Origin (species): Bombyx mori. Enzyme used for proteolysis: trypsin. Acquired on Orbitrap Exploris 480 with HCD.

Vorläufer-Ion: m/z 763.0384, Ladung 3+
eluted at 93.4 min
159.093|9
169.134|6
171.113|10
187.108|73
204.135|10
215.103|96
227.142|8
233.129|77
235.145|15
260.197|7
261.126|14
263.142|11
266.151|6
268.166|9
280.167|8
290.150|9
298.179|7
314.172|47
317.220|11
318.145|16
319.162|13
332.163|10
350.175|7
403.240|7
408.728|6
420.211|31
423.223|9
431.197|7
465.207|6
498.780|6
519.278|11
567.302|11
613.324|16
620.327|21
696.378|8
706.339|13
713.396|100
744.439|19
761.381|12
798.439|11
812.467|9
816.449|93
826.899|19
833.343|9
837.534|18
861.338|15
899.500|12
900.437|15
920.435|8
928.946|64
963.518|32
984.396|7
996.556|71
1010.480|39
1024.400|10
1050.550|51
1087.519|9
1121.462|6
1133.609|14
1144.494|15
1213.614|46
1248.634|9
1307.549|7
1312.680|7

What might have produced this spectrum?
- LGPYGFMC(+57.02)LDHPSVPGNQGLK (0.99)

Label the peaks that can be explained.
171.113  b2
260.197  y2
268.166  b3
280.167  y5++
317.220  y3
318.145  internal GPY
498.780  y10++
567.302  y11++
696.378  y7-NH3
706.339  y19+++
713.396  y7
761.381  y14++
812.467  y8
826.899  y15++
899.500  y9
900.437  y16++
920.435  y17-NH3++
928.946  y17++
996.556  y10
1010.480  y18++
1087.519  y20++
1133.609  y11
1248.634  y12